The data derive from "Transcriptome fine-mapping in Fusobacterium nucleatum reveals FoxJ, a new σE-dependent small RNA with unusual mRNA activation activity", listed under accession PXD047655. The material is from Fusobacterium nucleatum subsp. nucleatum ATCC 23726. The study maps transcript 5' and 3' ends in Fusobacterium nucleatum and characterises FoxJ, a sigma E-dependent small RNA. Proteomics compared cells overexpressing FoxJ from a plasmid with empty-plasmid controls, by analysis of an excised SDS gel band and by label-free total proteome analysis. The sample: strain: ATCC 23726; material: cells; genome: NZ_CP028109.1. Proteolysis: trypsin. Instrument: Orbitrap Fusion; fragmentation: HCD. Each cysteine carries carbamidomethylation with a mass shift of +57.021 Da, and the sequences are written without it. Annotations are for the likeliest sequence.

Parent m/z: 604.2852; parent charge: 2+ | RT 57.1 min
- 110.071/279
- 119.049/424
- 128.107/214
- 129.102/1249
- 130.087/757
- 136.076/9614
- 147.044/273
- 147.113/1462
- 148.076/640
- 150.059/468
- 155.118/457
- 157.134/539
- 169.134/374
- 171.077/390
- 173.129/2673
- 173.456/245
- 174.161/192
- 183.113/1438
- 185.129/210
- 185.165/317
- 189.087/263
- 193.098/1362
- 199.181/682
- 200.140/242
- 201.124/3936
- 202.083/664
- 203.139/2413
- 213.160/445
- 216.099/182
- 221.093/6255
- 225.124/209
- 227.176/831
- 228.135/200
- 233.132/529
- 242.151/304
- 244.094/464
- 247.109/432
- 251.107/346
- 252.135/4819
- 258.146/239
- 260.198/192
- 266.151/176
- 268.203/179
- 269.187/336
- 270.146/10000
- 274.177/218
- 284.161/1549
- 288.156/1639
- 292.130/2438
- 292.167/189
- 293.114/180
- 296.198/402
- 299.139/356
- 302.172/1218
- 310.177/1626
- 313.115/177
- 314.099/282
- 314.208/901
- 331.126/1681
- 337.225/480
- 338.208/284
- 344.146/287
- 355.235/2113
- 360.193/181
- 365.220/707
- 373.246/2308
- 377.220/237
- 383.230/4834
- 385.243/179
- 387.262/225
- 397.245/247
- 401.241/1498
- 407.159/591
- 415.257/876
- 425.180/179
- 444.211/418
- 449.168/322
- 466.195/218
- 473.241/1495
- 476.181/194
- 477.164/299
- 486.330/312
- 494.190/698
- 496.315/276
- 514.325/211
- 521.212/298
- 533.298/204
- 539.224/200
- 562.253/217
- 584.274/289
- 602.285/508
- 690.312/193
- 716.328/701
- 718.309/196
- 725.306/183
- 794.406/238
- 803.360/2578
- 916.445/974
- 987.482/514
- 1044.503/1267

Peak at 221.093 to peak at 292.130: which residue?
Gap: 71.037 | Match: alanine (A) | Residue mass: 71.037

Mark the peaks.
- y_1, 147.113
- y_2, 310.177
- y_3, 473.241
- y_4, 602.285
- y_5, 716.328
- y_6, 803.360
- y_7, 916.445
- y_8, 987.482
- y_9, 1044.503
- b_2, 221.093
- b_3, 292.130
- y_1-H2O, 129.102
- y_1-NH3, 130.087
- y_2-H2O, 292.167
- y_4-H2O, 584.274
- b_7-NH3, 718.309
- a_2, 193.098
- int GAL, 242.151
- int SNE-H2O, 313.115
- int SNE, 331.126
- int NEY, 407.159
- int LSNE, 444.211
- int SNEY, 494.190
- imm. Y, 136.076

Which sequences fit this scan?
- YGALSNEYYK (prob. 99%)

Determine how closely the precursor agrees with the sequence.
We calculate m/z 604.2851, so the error is +0.1 ppm.

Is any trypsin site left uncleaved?
No, none.